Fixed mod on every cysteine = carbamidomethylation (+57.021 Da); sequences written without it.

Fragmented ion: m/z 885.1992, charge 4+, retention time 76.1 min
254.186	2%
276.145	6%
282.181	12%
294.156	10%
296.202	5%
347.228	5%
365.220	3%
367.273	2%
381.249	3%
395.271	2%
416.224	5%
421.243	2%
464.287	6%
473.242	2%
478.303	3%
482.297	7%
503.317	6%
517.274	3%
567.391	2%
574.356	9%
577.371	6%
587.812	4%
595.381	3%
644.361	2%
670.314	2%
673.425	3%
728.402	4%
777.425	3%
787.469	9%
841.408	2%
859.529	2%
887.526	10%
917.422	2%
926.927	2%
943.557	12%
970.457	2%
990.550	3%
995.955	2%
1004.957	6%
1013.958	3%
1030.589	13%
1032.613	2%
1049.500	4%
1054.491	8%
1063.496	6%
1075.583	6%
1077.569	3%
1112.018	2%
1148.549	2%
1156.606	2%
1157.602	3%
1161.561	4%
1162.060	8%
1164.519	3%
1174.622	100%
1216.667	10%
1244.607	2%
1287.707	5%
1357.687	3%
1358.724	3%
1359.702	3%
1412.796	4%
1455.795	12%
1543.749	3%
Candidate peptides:
1. GVHPLSCHGWILGEHGDSSVPVWSGVNVAGVSLK 0.99
Modifications: only the fixed ones
Formula: C158H241N45O46S
Calculated monoisotopic mass: 3536.7623 Da
Mass error: +1.5 ppm
Matched intensity: 35%
Cleavages seen: 17 of 33
Precursor neutral mass: 3536.768 Da
Matched peaks:
254.186	2% none
276.145	6% b3-18
282.181	12% none
294.156	10% b3
296.202	5% none
347.228	5% y3
365.220	3% none
367.273	2% none
381.249	3% none
395.271	2% none
416.224	5% none
421.243	2% none
464.287	6% none
473.242	2% none
478.303	3% none
482.297	7% none
503.317	6% y5
517.274	3% none
567.391	2% none
574.356	9% y6
577.371	6% none
587.812	4% none
595.381	3% none
644.361	2% none
670.314	2% none
673.425	3% y7
728.402	4% none
777.425	3% none
787.469	9% y8
841.408	2% none
859.529	2% none
887.526	10% none
917.422	2% none
926.927	2% b17^2
943.557	12% y10
970.457	2% b18^2
990.550	3% none
995.955	2% none
1004.957	6% b19-18^2
1013.958	3% b19^2
1030.589	13% y11
1032.613	2% none
1049.500	4% none
1054.491	8% b20-18^2
1063.496	6% b20^2
1075.583	6% none
1077.569	3% none
1112.018	2% b21^2
1148.549	2% none
1156.606	2% none
1157.602	3% none
1161.561	4% b22^2
1162.060	8% b22^2 13C
1164.519	3% none
1174.622	100% none
1216.667	10% y12
1244.607	2% b11
1287.707	5% none
1357.687	3% b12
1358.724	3% none
1359.702	3% none
1412.796	4% y14
1455.795	12% none
1543.749	3% b14

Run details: The biological material was derived from Ovis aries. Sample conditions: strain: hair sheep. Proteins were proteolysed with trypsin. The measurements were made on Q Exactive Plus.